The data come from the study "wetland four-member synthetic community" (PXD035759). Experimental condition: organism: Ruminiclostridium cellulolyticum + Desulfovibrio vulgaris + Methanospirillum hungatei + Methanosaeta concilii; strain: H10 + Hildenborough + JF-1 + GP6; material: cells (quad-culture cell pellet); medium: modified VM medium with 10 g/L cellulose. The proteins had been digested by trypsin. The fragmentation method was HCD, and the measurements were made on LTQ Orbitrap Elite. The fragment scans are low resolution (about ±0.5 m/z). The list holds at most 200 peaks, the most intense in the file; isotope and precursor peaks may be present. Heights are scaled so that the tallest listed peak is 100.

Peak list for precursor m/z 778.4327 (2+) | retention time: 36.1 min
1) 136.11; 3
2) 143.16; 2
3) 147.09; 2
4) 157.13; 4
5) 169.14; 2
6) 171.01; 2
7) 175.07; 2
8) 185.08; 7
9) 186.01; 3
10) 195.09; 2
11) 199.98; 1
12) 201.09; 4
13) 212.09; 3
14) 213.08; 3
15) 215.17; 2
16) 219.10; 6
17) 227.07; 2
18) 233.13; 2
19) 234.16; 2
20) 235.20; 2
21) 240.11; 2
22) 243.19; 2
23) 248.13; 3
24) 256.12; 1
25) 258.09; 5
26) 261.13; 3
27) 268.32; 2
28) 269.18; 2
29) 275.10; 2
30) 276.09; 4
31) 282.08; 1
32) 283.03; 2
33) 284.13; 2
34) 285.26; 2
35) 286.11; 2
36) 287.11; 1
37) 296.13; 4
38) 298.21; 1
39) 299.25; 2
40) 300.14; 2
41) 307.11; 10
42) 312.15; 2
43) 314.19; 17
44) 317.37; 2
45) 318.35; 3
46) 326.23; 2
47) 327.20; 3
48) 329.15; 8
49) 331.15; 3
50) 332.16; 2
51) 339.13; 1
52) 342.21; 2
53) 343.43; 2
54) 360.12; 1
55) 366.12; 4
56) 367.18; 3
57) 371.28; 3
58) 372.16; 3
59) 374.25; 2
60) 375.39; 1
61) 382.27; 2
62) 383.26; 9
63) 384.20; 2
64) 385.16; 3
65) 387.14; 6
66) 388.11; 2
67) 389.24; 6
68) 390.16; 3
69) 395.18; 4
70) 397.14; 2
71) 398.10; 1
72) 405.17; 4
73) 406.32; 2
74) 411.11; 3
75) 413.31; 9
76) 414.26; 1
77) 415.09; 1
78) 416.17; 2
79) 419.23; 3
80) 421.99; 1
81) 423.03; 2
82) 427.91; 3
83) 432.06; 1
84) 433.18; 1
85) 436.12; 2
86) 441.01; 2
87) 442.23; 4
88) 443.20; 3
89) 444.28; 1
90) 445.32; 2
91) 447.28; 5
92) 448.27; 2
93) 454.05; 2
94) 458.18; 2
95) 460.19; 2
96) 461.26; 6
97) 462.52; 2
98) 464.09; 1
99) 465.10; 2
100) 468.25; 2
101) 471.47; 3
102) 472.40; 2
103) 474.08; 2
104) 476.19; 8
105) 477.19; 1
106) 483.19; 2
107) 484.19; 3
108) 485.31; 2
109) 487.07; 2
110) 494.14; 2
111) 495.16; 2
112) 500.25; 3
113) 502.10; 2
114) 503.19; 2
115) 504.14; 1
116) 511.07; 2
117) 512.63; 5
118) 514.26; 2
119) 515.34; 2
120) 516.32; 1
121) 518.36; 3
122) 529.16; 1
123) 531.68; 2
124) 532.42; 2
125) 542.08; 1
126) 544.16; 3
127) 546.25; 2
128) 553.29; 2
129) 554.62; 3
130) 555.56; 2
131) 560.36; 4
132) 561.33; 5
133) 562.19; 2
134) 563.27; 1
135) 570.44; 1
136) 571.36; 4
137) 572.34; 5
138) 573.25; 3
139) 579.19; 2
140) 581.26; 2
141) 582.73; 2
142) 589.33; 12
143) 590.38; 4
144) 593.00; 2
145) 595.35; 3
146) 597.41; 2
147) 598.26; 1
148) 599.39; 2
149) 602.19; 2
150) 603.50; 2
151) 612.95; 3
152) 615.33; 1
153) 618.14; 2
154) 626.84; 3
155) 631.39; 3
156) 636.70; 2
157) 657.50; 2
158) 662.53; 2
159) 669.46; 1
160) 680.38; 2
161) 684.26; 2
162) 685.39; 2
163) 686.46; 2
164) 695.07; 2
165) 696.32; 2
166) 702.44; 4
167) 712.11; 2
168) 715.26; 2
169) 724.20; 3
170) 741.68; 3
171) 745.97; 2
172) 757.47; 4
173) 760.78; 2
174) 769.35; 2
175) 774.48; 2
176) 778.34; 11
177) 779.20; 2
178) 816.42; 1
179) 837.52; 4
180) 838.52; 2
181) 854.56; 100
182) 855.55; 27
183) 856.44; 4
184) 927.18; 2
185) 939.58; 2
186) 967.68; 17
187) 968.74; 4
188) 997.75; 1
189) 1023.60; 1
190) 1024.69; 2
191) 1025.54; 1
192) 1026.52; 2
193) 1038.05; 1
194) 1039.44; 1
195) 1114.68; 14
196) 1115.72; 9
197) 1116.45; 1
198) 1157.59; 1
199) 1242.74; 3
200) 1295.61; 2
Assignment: IAEQFIPANGQIVR
Estimated confidence: 0.99
Calculated mass: 1554.8518 Da
Error: -0.6 ppm
Matched intensity: 36%
Bonds covered: 8 of 13
Residues whose order the peaks leave open: I1-A2, N9-V13
Fragment annotation: 175.07 = y1 | 686.46 = y6 | 757.47 = y7 | 854.56 = y8 | 967.68 = y9 | 1114.68 = y10 | 1242.74 = y11 | 185.08 = b2 | 314.19 = b3 | 442.23 = b4 | 589.33 = b5 | 702.44 = b6 | 837.52 = y8-NH3 | 296.13 = b3-H2O | 571.36 = b5-H2O | 561.33 = a5 | 590.38 = b5 isotope | 838.52 = y8-NH3 isotope | 855.55 = y8 isotope | 968.74 = y9 isotope | 1115.72 = y10 isotope